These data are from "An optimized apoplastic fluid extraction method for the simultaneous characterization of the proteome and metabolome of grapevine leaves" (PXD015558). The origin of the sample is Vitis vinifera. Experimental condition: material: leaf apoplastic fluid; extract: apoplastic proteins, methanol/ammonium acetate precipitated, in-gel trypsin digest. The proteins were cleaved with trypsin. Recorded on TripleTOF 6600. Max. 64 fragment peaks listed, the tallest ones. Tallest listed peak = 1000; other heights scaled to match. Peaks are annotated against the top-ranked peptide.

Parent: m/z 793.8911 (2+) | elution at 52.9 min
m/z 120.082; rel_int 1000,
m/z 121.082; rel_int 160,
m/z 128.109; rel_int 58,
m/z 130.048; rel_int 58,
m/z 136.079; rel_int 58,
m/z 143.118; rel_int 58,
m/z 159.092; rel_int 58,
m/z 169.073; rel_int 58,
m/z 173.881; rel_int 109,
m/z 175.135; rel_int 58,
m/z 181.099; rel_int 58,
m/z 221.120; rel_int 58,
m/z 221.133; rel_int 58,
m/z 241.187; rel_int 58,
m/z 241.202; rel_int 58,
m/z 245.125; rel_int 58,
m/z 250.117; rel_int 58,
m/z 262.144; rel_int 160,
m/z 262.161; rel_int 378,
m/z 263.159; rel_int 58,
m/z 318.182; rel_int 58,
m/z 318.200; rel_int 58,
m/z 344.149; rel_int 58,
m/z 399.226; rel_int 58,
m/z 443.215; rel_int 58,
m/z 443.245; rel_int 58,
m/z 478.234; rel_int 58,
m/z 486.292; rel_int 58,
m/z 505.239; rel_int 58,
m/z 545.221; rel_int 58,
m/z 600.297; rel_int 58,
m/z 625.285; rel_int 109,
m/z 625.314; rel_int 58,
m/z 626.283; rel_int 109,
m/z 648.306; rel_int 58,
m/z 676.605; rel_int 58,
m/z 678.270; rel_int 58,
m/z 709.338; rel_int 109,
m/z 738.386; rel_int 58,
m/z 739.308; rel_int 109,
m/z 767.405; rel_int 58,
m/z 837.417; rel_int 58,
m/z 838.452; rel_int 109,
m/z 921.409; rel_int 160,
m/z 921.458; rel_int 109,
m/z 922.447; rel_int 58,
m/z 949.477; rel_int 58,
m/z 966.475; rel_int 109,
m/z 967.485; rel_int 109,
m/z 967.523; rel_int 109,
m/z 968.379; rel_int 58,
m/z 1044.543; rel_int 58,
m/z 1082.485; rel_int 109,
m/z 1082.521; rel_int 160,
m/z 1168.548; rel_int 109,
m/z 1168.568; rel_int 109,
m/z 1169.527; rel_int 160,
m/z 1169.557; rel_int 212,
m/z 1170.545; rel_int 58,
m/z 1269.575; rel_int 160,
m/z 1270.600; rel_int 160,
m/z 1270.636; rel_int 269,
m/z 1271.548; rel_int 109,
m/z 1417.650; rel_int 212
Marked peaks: y2+ at 262.144 | y4+ at 478.234 | y5+ at 625.285 | y6+ at 738.386 | y7+ at 837.417 | y8+ at 966.475 | y10+ at 1168.548 | y11+ at 1269.575 | b3+ at 318.182 | y2-NH3+ at 245.125 | y8-NH3+ at 949.477 | y11-H2O++ at 626.283 | a2+ at 143.118 | Imm-F at 120.082 | y8+ iso1 at 967.485
What it could be:
1. GLFTSDEVLFTDSR, 0.99
Calculated mass: 1585.7624 Da | Error: +3.3 ppm | Matched intensity: 33% | Backbone bonds with an ion: 8 of 13 | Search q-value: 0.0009